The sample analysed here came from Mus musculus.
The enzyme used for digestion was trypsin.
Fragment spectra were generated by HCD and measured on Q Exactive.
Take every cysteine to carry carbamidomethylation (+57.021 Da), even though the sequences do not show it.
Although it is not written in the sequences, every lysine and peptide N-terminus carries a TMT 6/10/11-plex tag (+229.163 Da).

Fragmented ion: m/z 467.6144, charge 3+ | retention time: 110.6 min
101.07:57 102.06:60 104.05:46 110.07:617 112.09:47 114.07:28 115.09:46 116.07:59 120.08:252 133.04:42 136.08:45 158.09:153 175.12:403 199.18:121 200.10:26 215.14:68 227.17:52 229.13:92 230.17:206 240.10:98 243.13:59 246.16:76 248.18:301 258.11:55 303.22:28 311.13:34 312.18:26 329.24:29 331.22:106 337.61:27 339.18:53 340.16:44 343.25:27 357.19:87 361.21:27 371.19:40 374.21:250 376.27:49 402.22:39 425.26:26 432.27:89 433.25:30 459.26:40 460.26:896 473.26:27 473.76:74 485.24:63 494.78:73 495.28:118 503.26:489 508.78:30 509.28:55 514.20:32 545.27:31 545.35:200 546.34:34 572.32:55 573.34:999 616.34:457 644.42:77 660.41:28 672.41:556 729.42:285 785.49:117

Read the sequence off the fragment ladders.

With m/z 467.6144 and charge 3+, the precursor has a neutral mass of 1399.821 Da.

The y-ion series, read from the C-terminus, with a start of 19.018 (water plus a proton):
y1 175.12: +156.10 = R
y2 246.16: +71.04 = A
y3 374.21: +128.05 = Q
y4 503.26: +129.05 = E
y5 616.34: +113.08 = L/I
y6 729.42: +113.08 = L/I
Step from the last y ion to MH+: 671.41 = residues not identified by this step

b ladder as read from the N-terminus, with a proton (1.007) as the base:
b1 331.22: +330.21 = T with the terminal +229.16
b2 460.26: +129.04 = E
b3 573.34: +113.08 = L/I
b4 672.41: +99.07 = V
b5 785.49: +113.08 = L/I

Matched to TELVLLEQAR, 1399.824 Da calc. The masses do not tell L from I, so that choice is not read from the ladders.

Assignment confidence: 0.99
Peak labels:
m/z 175.12: y_1 +R
m/z 246.16: y_2 +A
m/z 374.21: y_3 +Q
m/z 503.26: y_4 +E
m/z 616.34: y_5 +L
m/z 729.42: y_6 +L
m/z 331.22: b_1 +T
m/z 460.26: b_2 +E
m/z 573.34: b_3 +L
m/z 672.41: b_4 +V
m/z 785.49: b_5 +L
m/z 158.09: y_1-NH3
m/z 229.13: y_2-NH3
m/z 357.19: y_3-NH3
m/z 485.24: y_4-H2O
m/z 303.22: a_1
m/z 432.27: a_2
m/z 545.35: a_3
m/z 644.42: a_4
m/z 199.18: int. LL-CO
m/z 200.10: int. QA
m/z 215.14: int. EL-CO
m/z 227.17: int. LL
m/z 240.10: int. EQ-H2O
m/z 243.13: int. EL
m/z 258.11: int. EQ
m/z 371.19: int. LEQ
m/z 101.07: immonium Q
m/z 102.06: immonium E
m/z 112.09: immonium R-NH3
m/z 230.17: intact tag